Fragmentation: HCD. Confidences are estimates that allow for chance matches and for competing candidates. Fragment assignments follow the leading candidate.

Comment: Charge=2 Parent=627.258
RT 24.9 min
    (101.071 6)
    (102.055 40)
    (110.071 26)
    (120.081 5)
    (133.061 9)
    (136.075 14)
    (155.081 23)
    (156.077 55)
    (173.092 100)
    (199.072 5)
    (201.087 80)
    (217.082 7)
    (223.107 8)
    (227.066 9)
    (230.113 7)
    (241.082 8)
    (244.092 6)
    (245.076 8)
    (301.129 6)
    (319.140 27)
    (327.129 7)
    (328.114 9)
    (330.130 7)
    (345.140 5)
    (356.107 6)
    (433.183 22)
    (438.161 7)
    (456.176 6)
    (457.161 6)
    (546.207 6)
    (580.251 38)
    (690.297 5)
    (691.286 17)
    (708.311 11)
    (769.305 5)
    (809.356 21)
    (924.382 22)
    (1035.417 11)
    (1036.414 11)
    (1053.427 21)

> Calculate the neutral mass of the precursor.
(m/z − 1.00728) × 2 = 1252.501 Da.

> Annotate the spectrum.
y1 at 156.08 | y2 at 319.14 | y3 at 433.18 | y4 at 580.25 | y5 at 708.31 | y6 at 809.36 | y7 at 924.38 | y8 at 1053.43 | b2 at 201.09 | b3 at 330.13 | b5 at 546.21 | y2-H2O at 301.13 | y5-NH3 at 691.29 | y8-H2O at 1035.42 | a2 at 173.09 | int. DT-H2O at 199.07 | int. DT at 217.08 | int. ED-H2O at 227.07 | int. TQ at 230.11 | int. ED at 245.08 | int. DTQ-H2O at 327.13 | int. DTQ at 345.14 | Imm-Q at 101.07 | Imm-E at 102.06 | Imm-H at 110.07 | Imm-F at 120.08 | Imm-Y at 136.08 | y8-H2O 13C at 1036.41

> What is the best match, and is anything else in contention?
AEEDTQFNYH
Confidence in the match: 99%

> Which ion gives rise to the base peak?
m/z 173.092 is identified as a2, representing the first 2 residues (AE), charge 1+, minus CO.

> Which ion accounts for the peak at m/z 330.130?
You are looking at b3 at m/z 330.130, which corresponds to the first 3 residues (AEE), charge 1+.